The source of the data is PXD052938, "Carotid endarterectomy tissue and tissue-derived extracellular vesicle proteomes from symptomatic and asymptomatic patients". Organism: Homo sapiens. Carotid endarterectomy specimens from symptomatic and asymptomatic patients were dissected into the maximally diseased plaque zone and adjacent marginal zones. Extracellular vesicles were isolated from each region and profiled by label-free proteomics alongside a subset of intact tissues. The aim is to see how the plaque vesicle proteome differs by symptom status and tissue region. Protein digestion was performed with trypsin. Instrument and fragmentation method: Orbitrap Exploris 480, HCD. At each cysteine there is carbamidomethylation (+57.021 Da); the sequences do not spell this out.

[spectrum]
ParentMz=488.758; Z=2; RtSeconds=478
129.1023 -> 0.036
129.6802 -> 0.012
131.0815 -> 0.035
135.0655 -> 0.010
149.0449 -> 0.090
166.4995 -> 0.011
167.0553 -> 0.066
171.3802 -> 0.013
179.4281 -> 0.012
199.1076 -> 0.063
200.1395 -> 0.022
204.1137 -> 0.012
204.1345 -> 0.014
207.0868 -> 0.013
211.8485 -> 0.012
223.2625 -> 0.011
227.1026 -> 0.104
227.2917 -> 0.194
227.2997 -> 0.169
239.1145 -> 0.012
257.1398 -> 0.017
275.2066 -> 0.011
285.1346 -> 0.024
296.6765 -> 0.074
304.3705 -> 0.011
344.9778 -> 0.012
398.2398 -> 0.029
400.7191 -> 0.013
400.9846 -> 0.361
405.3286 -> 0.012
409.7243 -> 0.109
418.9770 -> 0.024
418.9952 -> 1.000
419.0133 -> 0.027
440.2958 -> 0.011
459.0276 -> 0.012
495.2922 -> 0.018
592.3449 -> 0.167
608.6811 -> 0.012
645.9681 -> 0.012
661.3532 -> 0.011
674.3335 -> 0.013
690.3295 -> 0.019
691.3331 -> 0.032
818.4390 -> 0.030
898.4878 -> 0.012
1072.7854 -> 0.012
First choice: SAPEPPPPGK (prob. 99%)
Modifications: none; Formula: C44H69N11O14; Monoisotopic mass: 975.5025 Da; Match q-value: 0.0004; Protein match: Inactive carboxypeptidase-like protein X2 (CPXM2, Q8N436); Residues: 94-103; Neutral mass: 975.501 Da; Order not fixed by the main ion series: S1-A2, P3-E4, G9-K10
Peak identities:
129.10 → y1-H2O
131.08 → a2
204.13 → y2
296.68 → y6²⁺
398.24 → y4
400.72 → y8-H2O²⁺
409.72 → y8²⁺
495.29 → y5
592.34 → y6
818.44 → y8